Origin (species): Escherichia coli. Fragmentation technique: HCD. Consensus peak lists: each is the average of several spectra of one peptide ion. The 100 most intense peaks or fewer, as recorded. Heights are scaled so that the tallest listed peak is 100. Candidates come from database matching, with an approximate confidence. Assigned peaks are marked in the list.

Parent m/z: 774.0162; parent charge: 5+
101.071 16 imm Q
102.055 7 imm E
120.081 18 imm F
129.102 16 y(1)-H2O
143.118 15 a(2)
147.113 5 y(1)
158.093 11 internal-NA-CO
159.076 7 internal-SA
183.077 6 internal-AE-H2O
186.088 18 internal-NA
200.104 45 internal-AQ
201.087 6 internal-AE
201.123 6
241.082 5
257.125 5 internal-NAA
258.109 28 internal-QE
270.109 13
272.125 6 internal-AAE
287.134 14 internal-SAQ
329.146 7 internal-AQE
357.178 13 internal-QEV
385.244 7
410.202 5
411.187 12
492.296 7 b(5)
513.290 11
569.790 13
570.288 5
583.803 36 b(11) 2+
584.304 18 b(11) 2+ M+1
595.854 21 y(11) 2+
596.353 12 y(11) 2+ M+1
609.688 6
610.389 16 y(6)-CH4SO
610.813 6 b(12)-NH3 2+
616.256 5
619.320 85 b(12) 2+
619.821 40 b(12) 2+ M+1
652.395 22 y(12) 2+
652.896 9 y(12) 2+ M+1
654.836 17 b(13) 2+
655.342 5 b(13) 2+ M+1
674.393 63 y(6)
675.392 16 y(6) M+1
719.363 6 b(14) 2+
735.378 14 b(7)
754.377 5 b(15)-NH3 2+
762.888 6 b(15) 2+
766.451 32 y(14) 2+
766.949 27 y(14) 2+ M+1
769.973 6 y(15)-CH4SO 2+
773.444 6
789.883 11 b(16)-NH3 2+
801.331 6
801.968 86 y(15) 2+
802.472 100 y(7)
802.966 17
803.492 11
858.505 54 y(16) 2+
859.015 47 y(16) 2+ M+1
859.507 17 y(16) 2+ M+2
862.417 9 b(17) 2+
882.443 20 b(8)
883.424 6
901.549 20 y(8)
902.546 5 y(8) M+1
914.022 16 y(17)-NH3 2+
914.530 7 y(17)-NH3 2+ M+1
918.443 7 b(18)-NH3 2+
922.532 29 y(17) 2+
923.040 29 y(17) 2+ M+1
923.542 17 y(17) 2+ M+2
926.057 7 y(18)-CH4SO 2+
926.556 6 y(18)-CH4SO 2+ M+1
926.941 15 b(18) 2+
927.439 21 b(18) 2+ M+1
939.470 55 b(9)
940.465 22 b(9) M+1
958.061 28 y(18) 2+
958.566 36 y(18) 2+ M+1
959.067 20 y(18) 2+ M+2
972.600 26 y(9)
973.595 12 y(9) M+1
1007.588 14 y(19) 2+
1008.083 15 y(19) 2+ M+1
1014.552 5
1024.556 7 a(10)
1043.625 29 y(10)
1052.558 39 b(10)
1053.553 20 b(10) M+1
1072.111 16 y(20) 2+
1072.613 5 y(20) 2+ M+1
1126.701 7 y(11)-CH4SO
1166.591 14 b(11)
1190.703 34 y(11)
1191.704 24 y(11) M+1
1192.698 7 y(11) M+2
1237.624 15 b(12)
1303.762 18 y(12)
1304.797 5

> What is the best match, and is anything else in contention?
#1 VAALHDQFGINAAESAQEVAQIADIIFAAVKPGIM(ox)IK (almost certain)